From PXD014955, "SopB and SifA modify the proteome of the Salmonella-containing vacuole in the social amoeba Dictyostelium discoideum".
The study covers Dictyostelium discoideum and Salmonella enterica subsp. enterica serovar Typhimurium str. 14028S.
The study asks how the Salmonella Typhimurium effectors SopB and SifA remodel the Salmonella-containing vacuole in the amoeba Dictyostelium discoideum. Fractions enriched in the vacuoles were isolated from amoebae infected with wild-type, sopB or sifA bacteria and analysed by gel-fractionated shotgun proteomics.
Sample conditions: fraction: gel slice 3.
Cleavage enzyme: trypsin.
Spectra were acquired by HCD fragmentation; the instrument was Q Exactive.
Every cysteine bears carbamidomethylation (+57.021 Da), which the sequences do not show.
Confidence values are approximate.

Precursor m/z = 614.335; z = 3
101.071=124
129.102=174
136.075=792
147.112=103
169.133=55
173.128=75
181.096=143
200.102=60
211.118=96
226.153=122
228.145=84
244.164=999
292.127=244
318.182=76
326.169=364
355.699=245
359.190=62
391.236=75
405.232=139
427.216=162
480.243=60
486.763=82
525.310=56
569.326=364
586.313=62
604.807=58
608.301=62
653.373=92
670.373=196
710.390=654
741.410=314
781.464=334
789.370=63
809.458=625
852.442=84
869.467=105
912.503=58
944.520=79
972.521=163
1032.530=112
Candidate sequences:
1. ARPVTQGVYQATPLDPK (prob. 99%)
Mods: none; Molecular formula: C82H133N23O25; Calculated monoisotopic mass: 1839.9843 Da; Intensity explained: 92%; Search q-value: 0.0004; Protein: Bifunctional protein argC, mitochondrial (argC, Q54M18); Position in protein: 192-208; Taxon: Dictyostelium discoideum; Observed mass: 1839.983 Da; Order not shown by the fragments: A1-R2, P3-T5, P13-L14
Annotation:
101.071 → imm Q
129.102 → y1-H2O+
136.075 → imm Y
147.112 → y1+
200.102 → int QA
211.118 → b2-NH3+
226.153 → y2-H2O+
228.145 → b2+
244.164 → y2+
292.127 → int YQ
318.182 → b6-H2O++
326.169 → int PLD
355.699 → b7++
359.190 → y3+
405.232 → b8++
427.216 → int TPLD
486.763 → b9++
525.310 → b5+
569.326 → y5+
586.313 → b11++
653.373 → b6+
670.373 → y6+
710.390 → b7+
741.410 → y7+
781.464 → a8+
809.458 → b8+
852.442 → y8-NH3+
869.467 → y8+
944.520 → a9+
972.521 → b9+
1032.530 → y9+